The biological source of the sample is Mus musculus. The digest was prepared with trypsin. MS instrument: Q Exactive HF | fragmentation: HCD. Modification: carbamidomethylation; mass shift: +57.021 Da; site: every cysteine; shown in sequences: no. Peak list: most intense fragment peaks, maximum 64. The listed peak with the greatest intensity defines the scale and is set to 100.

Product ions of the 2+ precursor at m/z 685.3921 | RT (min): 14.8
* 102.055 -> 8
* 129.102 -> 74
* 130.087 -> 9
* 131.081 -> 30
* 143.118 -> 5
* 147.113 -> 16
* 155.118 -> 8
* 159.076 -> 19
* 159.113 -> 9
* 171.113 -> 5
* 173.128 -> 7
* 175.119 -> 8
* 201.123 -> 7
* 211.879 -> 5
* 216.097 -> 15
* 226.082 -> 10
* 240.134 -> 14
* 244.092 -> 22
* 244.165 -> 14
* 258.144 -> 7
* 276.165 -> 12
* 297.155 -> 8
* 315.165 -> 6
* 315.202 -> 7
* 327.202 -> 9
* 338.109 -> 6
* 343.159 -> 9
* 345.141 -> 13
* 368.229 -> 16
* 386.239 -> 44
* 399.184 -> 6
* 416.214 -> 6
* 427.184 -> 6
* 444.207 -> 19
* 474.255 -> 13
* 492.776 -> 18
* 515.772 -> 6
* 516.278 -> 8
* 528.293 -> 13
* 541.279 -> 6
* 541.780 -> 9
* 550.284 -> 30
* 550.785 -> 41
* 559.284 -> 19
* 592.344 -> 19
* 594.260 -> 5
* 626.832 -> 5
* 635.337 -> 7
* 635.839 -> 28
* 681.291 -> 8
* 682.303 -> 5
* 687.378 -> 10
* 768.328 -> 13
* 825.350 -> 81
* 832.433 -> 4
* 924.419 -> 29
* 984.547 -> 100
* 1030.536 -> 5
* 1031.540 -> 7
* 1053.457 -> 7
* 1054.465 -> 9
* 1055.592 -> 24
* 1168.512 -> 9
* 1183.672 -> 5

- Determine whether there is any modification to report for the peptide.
  Negative.

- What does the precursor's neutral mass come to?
  1368.770 Da, which is the difference m/z − 1.00728 multiplied by 2.

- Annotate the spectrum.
  imm. E at 102.055, a2 at 159.113, y1 at 175.119, y2 at 276.165, b3 at 315.202, b4-H2O at 368.229, b4 at 386.239, y9^2 at 492.776, y10^2 at 528.293, y5 at 559.284, y11^2 at 592.344, y6 at 687.378, y9 at 984.547, y10 at 1055.592, y11 at 1183.672

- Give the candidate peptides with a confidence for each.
  SVKAPTVKPGETR
Conf.: secure

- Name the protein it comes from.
  Titin (Ttn, A2ASS6), residues 859 to 871.

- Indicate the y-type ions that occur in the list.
  y1, y2, y5, y6, y9, y10 and y11.

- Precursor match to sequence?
  Referenced to the computed m/z of 685.3935, the error is -2.1 ppm.

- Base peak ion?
  You are looking at y9 at m/z 984.547, which corresponds to the last 9 residues (PTVKPGETR), charge 1+.